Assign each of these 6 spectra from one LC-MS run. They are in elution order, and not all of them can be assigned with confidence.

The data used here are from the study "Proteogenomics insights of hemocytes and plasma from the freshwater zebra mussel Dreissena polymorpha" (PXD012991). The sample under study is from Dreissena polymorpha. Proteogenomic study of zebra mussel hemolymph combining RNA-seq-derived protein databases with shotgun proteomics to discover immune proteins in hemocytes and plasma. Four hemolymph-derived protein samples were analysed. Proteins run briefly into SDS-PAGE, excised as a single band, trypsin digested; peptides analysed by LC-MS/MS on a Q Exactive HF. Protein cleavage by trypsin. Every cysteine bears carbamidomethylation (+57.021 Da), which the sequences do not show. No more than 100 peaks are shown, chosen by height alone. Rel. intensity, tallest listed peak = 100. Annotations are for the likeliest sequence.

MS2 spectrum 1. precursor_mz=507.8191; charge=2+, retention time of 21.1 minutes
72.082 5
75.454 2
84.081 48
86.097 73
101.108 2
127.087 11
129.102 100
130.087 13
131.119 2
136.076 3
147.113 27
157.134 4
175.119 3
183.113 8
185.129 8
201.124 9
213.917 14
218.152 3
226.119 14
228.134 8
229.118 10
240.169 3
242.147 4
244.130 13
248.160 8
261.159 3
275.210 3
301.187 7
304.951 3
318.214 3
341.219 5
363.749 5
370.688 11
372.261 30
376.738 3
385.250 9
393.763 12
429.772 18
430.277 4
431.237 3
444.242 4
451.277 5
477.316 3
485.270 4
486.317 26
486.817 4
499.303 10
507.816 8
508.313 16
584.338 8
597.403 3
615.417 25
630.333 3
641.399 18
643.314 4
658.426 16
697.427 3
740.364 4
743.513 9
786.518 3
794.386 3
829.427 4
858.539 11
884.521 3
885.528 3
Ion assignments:
- 147.113: y1 +K
- 318.214: y2 +K(carb)
- 658.426: y6
- 786.518: y7 +K
- 393.763: y7(2+)
- 451.277: y8(2+) +D
- 229.118: b2 +ID
- 485.270: b5 +KGA
- 584.338: b6 +V
- 697.427: b7 +L
- 129.102: y1-H2O
- 130.087: y1-NH3
- 301.187: y2-NH3
- 641.399: y6-NH3
- 385.250: y7-NH3(2+)
- 884.521: y8-NH3
- 201.124: a2
- 499.303: parent-NH3(2+)
- 507.816: parent(2+)
- 228.134: int GAV
- 341.219: int GAVL
- 72.082: imm. V
- 84.081: imm. K-NH3
- 86.097: imm. L/I
- 101.108: imm. K
- 885.528: y8-NH3 M+1
Putative peptide: IDKGAVLK(carb)K
Estimated confidence: strong, 90%
Bond coverage: 7 of 8

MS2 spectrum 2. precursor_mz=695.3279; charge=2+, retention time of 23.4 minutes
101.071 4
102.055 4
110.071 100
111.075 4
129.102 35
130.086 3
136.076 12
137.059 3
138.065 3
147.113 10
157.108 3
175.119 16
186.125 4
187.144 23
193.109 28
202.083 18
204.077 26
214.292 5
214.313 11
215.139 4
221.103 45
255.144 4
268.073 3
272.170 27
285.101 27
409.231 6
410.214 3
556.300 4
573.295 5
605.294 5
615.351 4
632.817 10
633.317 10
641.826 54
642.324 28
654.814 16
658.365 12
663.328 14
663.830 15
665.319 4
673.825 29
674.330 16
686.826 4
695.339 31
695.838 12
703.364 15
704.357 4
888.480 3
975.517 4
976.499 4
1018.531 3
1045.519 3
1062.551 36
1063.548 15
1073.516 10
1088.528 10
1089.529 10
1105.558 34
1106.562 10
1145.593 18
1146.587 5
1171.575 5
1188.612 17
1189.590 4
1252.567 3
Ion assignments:
- 175.119: y1 +R
- 272.170: y2 +P
- 409.231: y3 +H
- 556.300: y4 +F
- 703.364: y5 +F
- 888.480: y7 +GK
- 975.517: y8 +S
- 1062.551: y9 +S
- 605.294: y10(2+) +M(ox)
- 157.108: y1-H2O
- 255.144: y2-NH3
- 1045.519: y9-NH3
- 1145.593: y10-CH4SO
- 573.295: y10-CH4SO(2+)
- 663.328: parent-CH4SO(2+)
- 110.071: imm. H
- 111.075: imm. H M+1
- 663.830: parent-CH4SO(2+) M+1
- 1063.548: y9 M+1
- 1146.587: y10-CH4SO M+1
Putative peptide: (carb)-HM(ox)SSGKFFHPR
Estimated confidence: very weak, 30%
Runners-up: HM(ox)SSGK(carb)FFHPR - very weak, 10%
Same sequence; the site is what is uncertain.

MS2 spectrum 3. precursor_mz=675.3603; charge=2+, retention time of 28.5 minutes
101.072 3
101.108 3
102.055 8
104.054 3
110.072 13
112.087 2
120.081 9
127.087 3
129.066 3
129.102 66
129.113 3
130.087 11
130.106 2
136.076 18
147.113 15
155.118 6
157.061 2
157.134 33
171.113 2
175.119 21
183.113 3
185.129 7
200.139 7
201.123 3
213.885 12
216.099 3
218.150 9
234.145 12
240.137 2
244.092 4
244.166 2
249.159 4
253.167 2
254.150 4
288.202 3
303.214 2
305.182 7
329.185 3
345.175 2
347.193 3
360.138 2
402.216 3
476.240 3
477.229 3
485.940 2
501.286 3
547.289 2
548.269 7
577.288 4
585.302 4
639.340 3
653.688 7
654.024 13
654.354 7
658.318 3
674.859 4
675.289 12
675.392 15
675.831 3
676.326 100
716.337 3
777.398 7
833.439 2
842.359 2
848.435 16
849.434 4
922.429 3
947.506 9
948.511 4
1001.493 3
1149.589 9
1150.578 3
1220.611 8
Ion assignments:
- 147.113: y1 +K
- 218.150: y2 +A
- 347.193: y3 +E
- 476.240: y4 +E
- 577.288: y5 +T
- 777.398: y7 +TV
- 848.435: y8 +A
- 947.506: y9 +V
- 1149.589: y11 +AM
- 1220.611: y12 +A
- 200.139: b2 +KA
- 402.216: b4 +AM
- 501.286: b5 +V
- 129.102: y1-H2O
- 130.087: y1-NH3
- 201.123: y2-NH3
- 329.185: y3-H2O
- 183.113: b2-NH3
- 253.167: b3-H2O
- 254.150: b3-NH3
- 101.108: a1
- 674.859: parent(2+)
- 360.138: int TEE
- 102.055: imm. E
- 104.054: imm. M
- 130.106: y1-H2O M+1
- 849.434: y8 M+1
- 948.511: y9 M+1
Putative peptide: KAAMVATVTEEAK at M+1
Estimated confidence: very strong, 99%
Bond coverage: 10 of 12

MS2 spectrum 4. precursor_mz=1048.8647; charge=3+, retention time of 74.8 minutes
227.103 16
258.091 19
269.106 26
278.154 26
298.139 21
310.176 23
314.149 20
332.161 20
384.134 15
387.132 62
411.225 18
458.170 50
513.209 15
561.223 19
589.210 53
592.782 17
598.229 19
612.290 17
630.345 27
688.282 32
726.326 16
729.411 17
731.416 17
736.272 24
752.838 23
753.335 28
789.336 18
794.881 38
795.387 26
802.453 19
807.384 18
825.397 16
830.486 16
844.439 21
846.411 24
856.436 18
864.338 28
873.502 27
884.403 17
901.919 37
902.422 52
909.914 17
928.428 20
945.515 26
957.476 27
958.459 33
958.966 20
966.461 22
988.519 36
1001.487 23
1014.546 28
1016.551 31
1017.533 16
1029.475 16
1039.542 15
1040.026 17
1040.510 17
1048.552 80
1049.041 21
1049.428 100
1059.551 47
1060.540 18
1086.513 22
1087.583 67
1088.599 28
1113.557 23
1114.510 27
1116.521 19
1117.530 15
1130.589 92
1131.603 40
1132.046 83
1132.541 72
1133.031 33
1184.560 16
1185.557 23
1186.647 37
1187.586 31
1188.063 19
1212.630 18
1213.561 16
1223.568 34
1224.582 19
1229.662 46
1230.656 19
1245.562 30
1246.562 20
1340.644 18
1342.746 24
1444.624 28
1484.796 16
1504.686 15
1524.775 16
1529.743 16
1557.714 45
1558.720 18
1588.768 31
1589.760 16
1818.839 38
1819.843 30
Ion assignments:
- 731.416: y6
- 802.453: y7 +A
- 873.502: y8 +A
- 988.519: y9 +D
- 1059.551: y10 +A
- 1130.589: y11 +A
- 1229.662: y12 +V
- 1342.746: y13 +L
- 269.106: b2 +HM
- 384.134: b3 +D
- 598.229: b5 +VD
- 726.326: b6 +K
- 825.397: b7 +V
- 1029.475: b9 +GF
- 1504.686: b14
- 752.838: b14(2+)
- 901.919: b17(2+) +IGQ
- 958.459: b18(2+) +L
- 1113.557: y11-NH3
- 1212.630: y12-NH3
- 807.384: b7-H2O
- 1001.487: a9
- 753.335: b14(2+) M+1
- 902.422: b17(2+) M+1
- 958.966: b18(2+) M+1
- 1230.656: y12 M+1
Putative peptide: HMDVDKVGFTGSTEIGQLVAADAAASNLK(carb)R
Estimated confidence: strong, 90%
Bond coverage: 15 of 29

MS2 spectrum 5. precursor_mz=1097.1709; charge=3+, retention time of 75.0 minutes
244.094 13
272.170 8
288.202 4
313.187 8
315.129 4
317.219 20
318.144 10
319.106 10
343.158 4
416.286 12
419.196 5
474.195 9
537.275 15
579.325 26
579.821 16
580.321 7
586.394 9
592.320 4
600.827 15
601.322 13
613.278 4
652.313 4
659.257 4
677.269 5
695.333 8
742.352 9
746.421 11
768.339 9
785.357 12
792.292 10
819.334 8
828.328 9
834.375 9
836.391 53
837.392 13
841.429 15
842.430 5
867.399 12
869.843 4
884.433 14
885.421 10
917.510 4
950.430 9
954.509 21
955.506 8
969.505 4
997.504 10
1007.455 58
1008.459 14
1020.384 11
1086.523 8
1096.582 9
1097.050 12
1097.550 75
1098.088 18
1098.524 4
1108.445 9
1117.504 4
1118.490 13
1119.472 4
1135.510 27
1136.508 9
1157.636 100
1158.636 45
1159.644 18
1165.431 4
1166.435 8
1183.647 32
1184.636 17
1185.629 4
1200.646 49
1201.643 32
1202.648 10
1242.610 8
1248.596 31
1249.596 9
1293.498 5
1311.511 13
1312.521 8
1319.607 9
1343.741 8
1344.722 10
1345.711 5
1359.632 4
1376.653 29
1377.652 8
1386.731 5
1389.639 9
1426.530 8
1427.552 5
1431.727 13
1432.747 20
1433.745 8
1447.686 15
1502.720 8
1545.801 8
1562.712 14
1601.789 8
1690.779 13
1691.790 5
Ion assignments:
- 317.219: y3 +IGK
- 416.286: y4 +V
- 586.394: y6 +GL
- 746.421: y7 +C
- 917.510: y8 +K(carb)
- 1200.646: y11 +PAD
- 600.827: y11(2+)
- 1386.731: y13 +SV
- 319.106: b4
- 677.269: b8
- 792.292: b9 +D
- 1020.384: b12 +GGN
- 1311.511: b14 +YQ
- 1426.530: b15 +D
- 592.320: y11-NH3(2+)
- 659.257: b8-H2O
- 1165.431: b13-H2O
- 1166.435: b13-NH3
- 1293.498: b14-H2O
- 474.195: int PGGFD
- 1201.643: y11 M+1
- 1202.648: y11 M+2
- 1312.521: b14 M+1
Putative peptide: GM(ox)GGPGGFDGGNYQDQTTFSVPADK(carb)CGLVIGK
Estimated confidence: strong, 90%
Bond coverage: 13 of 31

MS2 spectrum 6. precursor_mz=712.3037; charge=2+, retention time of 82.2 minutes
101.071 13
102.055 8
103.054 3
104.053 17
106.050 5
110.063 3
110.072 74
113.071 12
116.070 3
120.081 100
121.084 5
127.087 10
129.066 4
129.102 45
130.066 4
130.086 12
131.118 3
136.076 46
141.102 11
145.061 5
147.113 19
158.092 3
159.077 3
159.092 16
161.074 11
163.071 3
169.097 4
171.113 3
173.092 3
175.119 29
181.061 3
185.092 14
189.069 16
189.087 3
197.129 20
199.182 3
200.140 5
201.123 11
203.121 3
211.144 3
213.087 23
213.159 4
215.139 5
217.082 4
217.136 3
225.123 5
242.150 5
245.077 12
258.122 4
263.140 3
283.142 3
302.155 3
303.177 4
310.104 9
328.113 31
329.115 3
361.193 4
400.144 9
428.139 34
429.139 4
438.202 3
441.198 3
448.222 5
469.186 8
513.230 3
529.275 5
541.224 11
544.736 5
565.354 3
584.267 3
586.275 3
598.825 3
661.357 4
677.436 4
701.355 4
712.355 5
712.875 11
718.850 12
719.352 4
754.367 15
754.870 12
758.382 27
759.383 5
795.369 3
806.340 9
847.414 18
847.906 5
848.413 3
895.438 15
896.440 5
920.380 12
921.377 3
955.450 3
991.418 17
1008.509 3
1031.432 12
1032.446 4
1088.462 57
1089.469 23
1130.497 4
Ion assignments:
- 106.050: y1 +S
- 163.071: y2 +G
- 806.340: y7
- 920.380: y8 +N
- 991.418: y9 +A
- 1088.462: y10 +P
- 189.069: b2 +GM
- 1031.432: b9
- 1130.497: b10 +V
- 145.061: y2-H2O
- 161.074: a2
- 283.142: int PAN
- 448.222: int ANYV
- 513.230: int YVE(na)V
- 104.053: imm. M
- 120.081: imm. F
- 136.076: imm. Y
- 121.084: imm. F M+1
- 921.377: y8 M+1
- 1089.469: y10 M+1
Putative peptide: GMFPANYVEVMGS + a sodium ion in place of a proton (+21.982 Da) (site open)
Estimated confidence: strong, 90%